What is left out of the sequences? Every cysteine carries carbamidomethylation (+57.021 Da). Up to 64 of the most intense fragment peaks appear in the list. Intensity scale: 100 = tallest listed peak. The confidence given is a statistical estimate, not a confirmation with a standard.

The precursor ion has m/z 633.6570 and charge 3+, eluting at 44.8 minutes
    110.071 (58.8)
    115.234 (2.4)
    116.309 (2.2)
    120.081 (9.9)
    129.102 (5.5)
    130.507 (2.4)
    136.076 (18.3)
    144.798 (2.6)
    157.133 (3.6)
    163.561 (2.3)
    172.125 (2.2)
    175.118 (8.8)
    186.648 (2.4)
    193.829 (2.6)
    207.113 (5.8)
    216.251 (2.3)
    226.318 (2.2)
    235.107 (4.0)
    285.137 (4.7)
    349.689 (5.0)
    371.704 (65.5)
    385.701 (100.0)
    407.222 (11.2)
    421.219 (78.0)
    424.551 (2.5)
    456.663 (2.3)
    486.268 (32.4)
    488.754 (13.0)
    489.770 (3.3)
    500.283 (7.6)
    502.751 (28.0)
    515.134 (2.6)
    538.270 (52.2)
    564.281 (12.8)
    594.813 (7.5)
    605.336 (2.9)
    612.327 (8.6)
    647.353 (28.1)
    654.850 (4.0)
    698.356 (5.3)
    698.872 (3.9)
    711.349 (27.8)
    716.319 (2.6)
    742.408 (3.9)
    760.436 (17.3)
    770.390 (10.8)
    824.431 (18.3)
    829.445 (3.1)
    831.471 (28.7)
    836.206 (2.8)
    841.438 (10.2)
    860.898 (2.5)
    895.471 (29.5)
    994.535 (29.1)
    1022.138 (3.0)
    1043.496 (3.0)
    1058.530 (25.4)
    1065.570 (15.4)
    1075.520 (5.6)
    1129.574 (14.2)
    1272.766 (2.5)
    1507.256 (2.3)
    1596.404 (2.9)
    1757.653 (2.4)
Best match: TRLDFHAYAIFLM(ox)ER [0.99]
Formula: C87H131N23O23S | Calculated mass: 1897.9509 Da | Mass error: -0.9 ppm | Bond coverage: 8 of 14 | From protein: Prostacyclin synthase (PTGIS, Q16647) | Protein positions: 92-106 | Protein's organism: Homo sapiens | Precursor neutral mass: 1897.949 Da | Order not shown by the fragments: T1-D4, F5-H6, L12-E14
Ion assignments:
| m/z | ion |
|---|---|
| 175.118 | y1 |
| 564.281 | y4 |
| 711.349 | y5 |
| 824.431 | y6 |
| 895.471 | y7 |
| 1058.530 | y8 |
| 1129.574 | y9 |
| 486.268 | b4 |
| 770.390 | b6 |
| 385.701 | b6(2+) |
| 841.438 | b7 |
| 421.219 | b7(2+) |
| 502.751 | b8(2+) |
| 1075.520 | b9 |
| 538.270 | b9(2+) |
| 594.813 | b10(2+) |
| 500.283 | y4-64 |
| 647.353 | y5-64 |
| 760.436 | y6-64 |
| 831.471 | y7-64 |
| 994.535 | y8-64 |
| 1065.570 | y9-64 |
| 698.356 | y11-18(2+) |
| 612.327 | p-64(3+) |
| 207.113 | internal AY-28 |
| 235.107 | internal AY |
| 285.137 | internal FH |
| 110.071 | Imm-H |
| 120.081 | Imm-F |
| 136.076 | Imm-Y |

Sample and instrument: The sample was taken from Homo sapiens. Enzyme: trypsin. Fragmentation was done with HCD.